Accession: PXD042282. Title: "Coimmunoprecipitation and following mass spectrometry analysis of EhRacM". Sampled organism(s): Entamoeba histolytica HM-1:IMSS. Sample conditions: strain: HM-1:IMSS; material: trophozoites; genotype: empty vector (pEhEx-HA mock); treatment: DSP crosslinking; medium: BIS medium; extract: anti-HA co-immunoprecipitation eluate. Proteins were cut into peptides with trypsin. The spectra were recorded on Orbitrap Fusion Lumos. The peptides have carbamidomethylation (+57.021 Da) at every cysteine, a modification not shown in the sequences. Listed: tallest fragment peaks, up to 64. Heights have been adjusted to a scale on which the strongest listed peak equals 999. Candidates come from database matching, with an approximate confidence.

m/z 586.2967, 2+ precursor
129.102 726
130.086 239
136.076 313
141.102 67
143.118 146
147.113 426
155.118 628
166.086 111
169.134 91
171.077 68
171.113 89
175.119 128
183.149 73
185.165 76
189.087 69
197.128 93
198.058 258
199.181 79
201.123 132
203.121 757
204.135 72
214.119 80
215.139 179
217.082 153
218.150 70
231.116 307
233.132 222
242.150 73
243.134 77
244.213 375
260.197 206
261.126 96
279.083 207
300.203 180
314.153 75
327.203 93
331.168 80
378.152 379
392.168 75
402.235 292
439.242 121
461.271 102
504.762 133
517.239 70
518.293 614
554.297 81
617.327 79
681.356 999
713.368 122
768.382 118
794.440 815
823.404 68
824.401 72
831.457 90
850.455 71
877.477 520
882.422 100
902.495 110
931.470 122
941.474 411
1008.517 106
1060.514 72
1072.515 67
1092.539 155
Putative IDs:
  VMM[Oxidation]LYGGGSIK - tentative, 50%
  VMM[Oxidation]IYGGGSIK - tentative, 50%
These differ only by I and L, which have the same mass.
Precursor neutral mass: 1170.579 Da
Annotation (first sequence): 681.356 (y7+); 794.440 (y8+); 203.121 (a2+); 129.102 (y1-H2O+); 518.293 (y6+); 877.477 (y9-CH4SO+); 147.113 (y1+); 941.474 (y9+); 378.152 (b3+); 136.076 (imm(Y)); 231.116 (b2+); 130.086 (y1-NH3+); 233.132 (M[Oxidation]L-CO internal); 279.083 (MM[Oxidation] internal); 260.197 (y2+); 201.123 (SI internal); 1008.517 (y10-CH4SO+); 461.271 (y5+); 261.126 (M[Oxidation]L internal); 554.297 (precursor-CH4SO++); 392.168 (MM[Oxidation]L internal); 314.153 (b3-CH4SO+); 1072.515 (y10+)